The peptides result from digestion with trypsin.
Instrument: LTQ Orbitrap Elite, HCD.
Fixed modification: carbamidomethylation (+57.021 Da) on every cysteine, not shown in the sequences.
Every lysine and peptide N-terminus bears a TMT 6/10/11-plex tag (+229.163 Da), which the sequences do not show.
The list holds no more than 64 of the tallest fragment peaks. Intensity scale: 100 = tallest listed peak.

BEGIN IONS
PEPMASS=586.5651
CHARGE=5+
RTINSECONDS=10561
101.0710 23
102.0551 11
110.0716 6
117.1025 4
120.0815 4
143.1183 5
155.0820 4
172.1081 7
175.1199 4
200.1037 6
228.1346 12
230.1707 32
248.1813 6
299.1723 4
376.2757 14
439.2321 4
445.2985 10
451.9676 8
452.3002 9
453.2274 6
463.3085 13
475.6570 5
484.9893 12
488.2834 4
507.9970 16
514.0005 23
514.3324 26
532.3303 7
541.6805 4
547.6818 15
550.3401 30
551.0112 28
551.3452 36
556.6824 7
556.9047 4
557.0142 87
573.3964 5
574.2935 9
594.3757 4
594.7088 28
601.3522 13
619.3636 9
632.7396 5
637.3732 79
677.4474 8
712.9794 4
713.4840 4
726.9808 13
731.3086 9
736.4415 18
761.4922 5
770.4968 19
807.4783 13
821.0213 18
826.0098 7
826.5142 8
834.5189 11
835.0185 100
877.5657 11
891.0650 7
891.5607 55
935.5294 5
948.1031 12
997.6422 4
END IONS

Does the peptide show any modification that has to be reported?
Modifications to report: none.

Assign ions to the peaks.
y1 +K (376.2757), y2 +S (463.3085), y3 +S (550.3401), y4 +S (637.3732), y5 +V (736.4415), y6 +A (807.4783), y7 +Q (935.5294), b7²⁺ (677.4474), b7³⁺ (451.9676), b8²⁺ +V (726.9808), b8³⁺ (484.9893), b9²⁺ +S (770.4968), b9³⁺ (514.0005), b10²⁺ +E (835.0185), b10³⁺ (557.0142), b11²⁺ +L (891.5607), b11³⁺ (594.7088), b12²⁺ +I (948.1031), b13²⁺ +V (997.6422), y2-H2O (445.2985), y3-H2O (532.3303), y4-H2O (619.3636), b9-H2O²⁺ (761.4922), b10-H2O²⁺ (826.0098), internal GP (155.0820), internal QA-CO (172.1081), internal QA (200.1037), internal VQ (228.1346), internal VQA (299.1723), imm. Q (101.0710), imm. E (102.0551), intact tag (230.1707), b7³⁺ M+1 (452.3002), b9³⁺ M+1 (514.3324), b10-H2O²⁺ M+1 (826.5142)

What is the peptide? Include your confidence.
KKPAGPSVSELIVQAVSSSK
ID confidence: 0.99

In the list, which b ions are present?
b7, b8, b9, b10, b11, b12 and b13.